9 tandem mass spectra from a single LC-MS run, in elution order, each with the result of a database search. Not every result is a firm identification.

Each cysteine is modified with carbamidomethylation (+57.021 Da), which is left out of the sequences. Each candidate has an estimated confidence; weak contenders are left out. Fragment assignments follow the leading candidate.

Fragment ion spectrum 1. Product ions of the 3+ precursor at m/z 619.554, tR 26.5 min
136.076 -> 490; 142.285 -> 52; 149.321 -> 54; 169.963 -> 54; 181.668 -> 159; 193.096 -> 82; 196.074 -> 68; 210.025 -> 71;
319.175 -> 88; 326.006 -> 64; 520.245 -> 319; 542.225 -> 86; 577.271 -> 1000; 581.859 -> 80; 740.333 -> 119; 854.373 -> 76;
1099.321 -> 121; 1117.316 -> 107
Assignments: no assignments
Potential peptides: unknown

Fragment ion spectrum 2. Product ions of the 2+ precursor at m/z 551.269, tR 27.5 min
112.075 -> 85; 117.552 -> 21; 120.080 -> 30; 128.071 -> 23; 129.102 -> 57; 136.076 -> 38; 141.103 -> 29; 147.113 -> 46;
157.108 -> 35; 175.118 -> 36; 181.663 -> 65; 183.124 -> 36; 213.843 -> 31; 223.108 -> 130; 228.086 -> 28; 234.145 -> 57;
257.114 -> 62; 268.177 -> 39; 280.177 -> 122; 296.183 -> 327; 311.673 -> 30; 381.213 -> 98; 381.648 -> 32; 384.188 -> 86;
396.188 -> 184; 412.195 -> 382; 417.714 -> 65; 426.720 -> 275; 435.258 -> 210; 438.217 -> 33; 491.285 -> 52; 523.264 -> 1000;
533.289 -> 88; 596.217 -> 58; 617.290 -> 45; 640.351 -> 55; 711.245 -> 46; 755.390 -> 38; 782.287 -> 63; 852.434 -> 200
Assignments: no assignments
Potential peptides: unassigned

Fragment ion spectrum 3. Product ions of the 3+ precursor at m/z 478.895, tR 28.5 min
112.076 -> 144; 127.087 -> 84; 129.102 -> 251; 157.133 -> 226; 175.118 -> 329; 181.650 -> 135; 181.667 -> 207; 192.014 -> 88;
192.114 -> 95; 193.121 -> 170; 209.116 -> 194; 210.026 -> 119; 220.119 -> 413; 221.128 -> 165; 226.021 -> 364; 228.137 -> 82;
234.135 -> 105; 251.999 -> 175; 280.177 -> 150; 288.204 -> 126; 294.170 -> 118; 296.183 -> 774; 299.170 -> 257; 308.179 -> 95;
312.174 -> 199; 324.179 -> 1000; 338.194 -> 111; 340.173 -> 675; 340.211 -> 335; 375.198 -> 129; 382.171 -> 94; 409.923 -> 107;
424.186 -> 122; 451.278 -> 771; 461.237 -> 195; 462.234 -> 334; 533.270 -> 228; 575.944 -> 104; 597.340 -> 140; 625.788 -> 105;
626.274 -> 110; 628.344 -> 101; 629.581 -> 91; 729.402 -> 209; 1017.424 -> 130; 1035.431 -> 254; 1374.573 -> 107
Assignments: 175.118 [y1 +R], 375.198 [y3 +AE], 462.234 [y4 +S], 533.270 [y5 +A], 1035.431 [y9], 625.788 [y11++ +SK], 1017.424 [y9-H2O], 157.133 [a2]
Potential peptides:
1. ALSKEEDEASAER: good

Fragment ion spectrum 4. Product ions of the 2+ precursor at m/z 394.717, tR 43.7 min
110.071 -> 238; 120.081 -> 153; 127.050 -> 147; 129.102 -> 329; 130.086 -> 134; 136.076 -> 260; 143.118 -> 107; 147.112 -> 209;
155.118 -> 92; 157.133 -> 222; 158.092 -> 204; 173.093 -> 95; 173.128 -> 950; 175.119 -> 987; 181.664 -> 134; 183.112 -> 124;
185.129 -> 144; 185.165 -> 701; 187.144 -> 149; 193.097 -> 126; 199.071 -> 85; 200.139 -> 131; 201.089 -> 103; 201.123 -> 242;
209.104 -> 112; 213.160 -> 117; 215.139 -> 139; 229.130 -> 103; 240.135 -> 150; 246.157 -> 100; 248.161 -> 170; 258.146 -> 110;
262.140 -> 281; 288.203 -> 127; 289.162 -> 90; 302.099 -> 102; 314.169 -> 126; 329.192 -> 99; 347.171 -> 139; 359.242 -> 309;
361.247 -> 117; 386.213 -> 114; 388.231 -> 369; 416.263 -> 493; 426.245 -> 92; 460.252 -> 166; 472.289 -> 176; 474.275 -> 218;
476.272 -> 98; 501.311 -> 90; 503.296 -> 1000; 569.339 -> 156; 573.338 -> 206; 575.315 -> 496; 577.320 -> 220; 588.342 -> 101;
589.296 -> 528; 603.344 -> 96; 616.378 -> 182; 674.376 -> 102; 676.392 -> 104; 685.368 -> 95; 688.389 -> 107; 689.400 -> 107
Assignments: 175.119 [y1 +R], 246.157 [y2 +A], 359.242 [y3 +L], 416.263 [y4 +G], 503.296 [y5 +S], 616.378 [y6 +L], 158.092 [y1-NH3], 229.130 [y2-NH3], 258.146 [a3]
Potential peptides:
1. GDLSGLAR: good
Probable second peptide in the scan: LVTDLTK/2 at m/z 395.24, with 147.112 [y1], 213.160 [b2], 248.161 [y2], 361.247 [y3], 476.272 [y4], 577.320 [y5], 676.392 [y6]

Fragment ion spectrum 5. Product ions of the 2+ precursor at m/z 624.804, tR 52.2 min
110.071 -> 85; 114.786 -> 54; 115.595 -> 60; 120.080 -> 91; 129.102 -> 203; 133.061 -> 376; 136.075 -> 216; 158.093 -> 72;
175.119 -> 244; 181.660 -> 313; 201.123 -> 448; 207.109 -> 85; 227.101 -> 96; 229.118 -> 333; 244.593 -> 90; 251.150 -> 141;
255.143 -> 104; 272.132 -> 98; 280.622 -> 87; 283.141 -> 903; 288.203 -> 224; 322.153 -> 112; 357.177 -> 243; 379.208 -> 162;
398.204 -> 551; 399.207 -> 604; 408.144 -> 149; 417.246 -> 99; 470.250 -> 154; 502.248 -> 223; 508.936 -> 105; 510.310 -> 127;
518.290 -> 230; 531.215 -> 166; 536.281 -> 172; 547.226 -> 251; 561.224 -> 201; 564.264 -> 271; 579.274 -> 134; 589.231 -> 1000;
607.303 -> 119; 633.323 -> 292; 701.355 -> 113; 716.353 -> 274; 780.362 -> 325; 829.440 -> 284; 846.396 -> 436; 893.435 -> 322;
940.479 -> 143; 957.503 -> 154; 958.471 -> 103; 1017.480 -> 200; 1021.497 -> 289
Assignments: no assignments
Potential peptides: no reliable match

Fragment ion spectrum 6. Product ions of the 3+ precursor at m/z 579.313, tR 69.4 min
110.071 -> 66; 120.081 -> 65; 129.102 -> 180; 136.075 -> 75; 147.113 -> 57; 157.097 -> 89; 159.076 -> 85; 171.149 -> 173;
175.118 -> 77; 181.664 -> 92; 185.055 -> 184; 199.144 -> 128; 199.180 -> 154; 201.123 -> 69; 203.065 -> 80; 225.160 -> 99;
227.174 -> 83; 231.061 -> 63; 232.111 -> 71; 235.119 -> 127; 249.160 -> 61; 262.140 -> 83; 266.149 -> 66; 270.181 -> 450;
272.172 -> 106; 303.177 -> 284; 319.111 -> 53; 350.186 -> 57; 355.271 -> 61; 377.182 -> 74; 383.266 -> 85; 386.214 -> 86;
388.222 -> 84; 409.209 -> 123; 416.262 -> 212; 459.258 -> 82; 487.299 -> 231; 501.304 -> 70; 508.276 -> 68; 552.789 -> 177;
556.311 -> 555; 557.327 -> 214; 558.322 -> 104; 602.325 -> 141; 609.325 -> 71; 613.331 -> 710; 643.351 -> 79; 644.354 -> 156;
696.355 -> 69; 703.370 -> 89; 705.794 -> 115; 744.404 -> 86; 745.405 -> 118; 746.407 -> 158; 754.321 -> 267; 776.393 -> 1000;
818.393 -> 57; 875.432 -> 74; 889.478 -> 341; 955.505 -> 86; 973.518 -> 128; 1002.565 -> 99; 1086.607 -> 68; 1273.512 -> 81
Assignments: 175.118 [y1 +R], 303.177 [y3 +GA], 416.262 [y4 +I], 266.149 [y5++ +D], 602.325 [y6 +A], 703.370 [y7 +T], 409.209 [y8++ +N], 508.276 [b8-H2O++], 120.081 [imm F]
Potential peptides:
1. KWTFRVTNTADIGAR: good

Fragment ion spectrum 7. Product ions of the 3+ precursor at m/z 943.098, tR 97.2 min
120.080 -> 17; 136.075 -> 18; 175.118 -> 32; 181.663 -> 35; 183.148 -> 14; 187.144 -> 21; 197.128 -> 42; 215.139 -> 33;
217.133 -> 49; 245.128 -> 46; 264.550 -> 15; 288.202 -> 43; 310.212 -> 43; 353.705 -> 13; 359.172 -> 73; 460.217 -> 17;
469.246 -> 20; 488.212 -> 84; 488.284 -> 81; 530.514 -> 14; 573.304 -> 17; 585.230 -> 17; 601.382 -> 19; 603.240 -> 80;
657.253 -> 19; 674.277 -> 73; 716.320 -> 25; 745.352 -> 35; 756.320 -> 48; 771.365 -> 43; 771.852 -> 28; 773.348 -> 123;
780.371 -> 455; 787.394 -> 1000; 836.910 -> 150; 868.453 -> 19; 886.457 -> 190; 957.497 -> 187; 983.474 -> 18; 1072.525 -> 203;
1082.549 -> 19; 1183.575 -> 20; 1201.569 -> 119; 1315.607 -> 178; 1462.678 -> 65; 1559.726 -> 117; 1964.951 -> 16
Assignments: no assignments
Potential peptides: unidentified
A peptide near this m/z would explain some peaks: LTLPFNEDAVPSDAELR/2 at m/z 943.98, with 175.118 [y1], 215.139 [b2], 288.202 [y2], 488.284 [y4], 787.394 [y7], 957.497 [y9], 1072.525 [y10], 1201.569 [y11], 1315.607 [y12], 1462.678 [y13], 1559.726 [y14]

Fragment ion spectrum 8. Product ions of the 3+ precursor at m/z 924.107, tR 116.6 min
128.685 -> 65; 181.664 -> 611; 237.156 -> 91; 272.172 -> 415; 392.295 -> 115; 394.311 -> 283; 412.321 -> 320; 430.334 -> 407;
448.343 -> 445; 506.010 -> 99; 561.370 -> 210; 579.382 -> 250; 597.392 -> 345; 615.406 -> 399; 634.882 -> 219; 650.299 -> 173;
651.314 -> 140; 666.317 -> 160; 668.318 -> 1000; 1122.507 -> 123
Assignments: no assignments
Potential peptides: no reliable match

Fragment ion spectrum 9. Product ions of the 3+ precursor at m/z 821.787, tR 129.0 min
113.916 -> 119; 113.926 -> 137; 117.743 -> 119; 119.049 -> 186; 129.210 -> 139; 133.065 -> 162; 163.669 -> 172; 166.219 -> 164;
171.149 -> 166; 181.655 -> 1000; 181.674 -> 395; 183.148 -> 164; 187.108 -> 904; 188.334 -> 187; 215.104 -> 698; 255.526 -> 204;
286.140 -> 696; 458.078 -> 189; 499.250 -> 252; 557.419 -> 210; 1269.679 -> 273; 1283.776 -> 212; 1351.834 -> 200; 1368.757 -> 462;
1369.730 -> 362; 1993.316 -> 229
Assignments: 1269.679 [y12], 1368.757 [y13 +V], 215.104 [b2 +DV], 286.140 [b3 +A], 187.108 [a2]
Potential peptides:
1. DVAVDVAAAALVVVTADLGTLNHTK: tentative

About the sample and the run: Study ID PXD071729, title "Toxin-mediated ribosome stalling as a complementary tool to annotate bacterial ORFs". Sample source (organism): Mycobacterium tuberculosis H37Rv. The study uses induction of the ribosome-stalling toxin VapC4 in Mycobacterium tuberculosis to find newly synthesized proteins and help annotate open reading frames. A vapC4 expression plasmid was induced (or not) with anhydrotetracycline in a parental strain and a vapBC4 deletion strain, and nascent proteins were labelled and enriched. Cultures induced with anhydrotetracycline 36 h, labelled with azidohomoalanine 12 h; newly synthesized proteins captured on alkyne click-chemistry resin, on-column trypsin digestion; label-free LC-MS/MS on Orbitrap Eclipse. The peptides come from proteins digested with trypsin. Instrument used: Orbitrap Eclipse.